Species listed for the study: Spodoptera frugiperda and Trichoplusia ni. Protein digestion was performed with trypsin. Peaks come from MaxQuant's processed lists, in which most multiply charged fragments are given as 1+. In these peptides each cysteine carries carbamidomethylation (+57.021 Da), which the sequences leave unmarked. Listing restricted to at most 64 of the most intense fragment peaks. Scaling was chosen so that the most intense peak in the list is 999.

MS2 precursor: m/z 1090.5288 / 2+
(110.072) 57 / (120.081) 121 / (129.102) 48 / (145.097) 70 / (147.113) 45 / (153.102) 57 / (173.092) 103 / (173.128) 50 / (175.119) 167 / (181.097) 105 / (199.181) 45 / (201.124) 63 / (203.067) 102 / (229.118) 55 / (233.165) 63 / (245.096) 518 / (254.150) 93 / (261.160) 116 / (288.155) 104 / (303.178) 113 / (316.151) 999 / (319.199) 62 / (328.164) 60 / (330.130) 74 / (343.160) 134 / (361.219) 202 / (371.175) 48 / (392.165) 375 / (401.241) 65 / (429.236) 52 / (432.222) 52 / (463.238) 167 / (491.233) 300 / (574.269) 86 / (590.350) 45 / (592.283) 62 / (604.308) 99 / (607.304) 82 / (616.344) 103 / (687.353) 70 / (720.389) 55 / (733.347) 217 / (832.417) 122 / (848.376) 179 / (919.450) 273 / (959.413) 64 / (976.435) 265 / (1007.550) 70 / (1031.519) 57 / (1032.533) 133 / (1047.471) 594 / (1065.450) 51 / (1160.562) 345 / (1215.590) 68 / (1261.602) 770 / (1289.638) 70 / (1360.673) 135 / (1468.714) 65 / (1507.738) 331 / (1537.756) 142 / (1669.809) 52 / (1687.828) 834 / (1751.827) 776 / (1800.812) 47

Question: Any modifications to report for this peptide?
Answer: Reportable modification: yes; oxidation on M6.

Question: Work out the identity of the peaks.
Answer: {"y1": 175.119, "y3": 361.219, "y5": 604.308, "y6": 733.347, "y7": 848.376, "y8": 976.435, "y9": 1047.471, "y10": 1160.562, "y11": 1261.602, "y12": 1360.673, "y13": 1507.738, "y15": 1751.827, "b2": 203.067, "b3": 316.151, "b4": 429.236, "y8-NH3": 959.413, "y15-CH4SO": 1687.828, "a3": 288.155, "a4": 401.241, "internal-VT-CO": 173.128, "internal-VT": 201.124, "internal-DL": 229.118, "internal-PM[+15.9949]": 245.096, "internal-PM[+15.9949]F": 392.165, "internal-PM[+15.9949]FV": 491.233, "internal-PM[+15.9949]FVT": 592.283, "F immonium": 120.081}

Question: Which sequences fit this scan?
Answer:
1. SDLIPM[+15.9949]FVTLAQDEQDSVR (confidence 99%)

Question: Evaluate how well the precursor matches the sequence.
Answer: The error is -1.7 ppm, given a calculated m/z of 1090.5306.